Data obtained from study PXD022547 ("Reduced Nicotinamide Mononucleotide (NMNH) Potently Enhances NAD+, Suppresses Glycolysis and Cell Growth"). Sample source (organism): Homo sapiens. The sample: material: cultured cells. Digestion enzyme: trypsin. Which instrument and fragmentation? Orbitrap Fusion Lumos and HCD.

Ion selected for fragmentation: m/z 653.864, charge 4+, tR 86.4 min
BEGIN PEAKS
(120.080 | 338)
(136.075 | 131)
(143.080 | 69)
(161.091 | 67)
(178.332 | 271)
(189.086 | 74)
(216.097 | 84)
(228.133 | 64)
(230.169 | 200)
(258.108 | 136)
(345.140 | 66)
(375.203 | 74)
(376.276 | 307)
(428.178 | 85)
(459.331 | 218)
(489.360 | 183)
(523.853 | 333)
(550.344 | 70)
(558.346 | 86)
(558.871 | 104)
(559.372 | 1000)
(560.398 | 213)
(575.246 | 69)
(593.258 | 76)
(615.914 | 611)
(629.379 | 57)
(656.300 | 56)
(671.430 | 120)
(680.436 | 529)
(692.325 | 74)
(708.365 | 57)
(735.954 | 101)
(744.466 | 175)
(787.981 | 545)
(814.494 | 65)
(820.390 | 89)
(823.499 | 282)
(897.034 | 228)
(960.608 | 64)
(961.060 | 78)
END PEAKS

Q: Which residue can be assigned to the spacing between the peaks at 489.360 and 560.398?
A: That is a gap of 71.038, so it matches alanine (A) (residue mass 71.037).

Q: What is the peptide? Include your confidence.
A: {"STGEAFVQFASQEIAEK(+229.16)ALK(+229.16)": "near certain"}

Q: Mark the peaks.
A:
| m/z | ion |
|---|---|
| 120.080 | Imm-F |
| 161.091 | a2 |
| 189.086 | b2 |
| 216.097 | internal SQ |
| 228.133 | internal VQ |
| 230.169 | tag ion |
| 258.108 | internal QE |
| 345.140 | internal SQE |
| 375.203 | internal FVQ |
| 376.276 | y1 |
| 428.178 | b5-H2O |
| 459.331 | y4++ |
| 489.360 | y2 |
| 523.853 | y5++ |
| 558.346 | internal AEK(+229.16) |
| 559.372 | y6++ |
| 560.398 | y3 |
| 575.246 | b6-H2O |
| 593.258 | b6 |
| 615.914 | y7++ |
| 629.379 | internal AEK(+229.16)A |
| 671.430 | y8-H2O++ |
| 680.436 | y8++ |
| 692.325 | b7 |
| 735.954 | y9-NH3++ |
| 744.466 | y9++ |
| 787.981 | y10++ |
| 814.494 | y11-H2O++ |
| 820.390 | b8 |
| 823.499 | y11++ |
| 897.034 | y12++ |
| 961.060 | y13++ |

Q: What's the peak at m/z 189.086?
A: Assignment for m/z 189.086: b2, i.e. the first 2 residues (ST), charge 1+.

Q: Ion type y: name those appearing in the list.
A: y1, y2, y3, y4, y5, y6, y7, y8, y9, y10, y11, y12 and y13.

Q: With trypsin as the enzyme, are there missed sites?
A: Total missed: 1 (after K17).

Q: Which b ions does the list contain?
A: b2, b6, b7 and b8.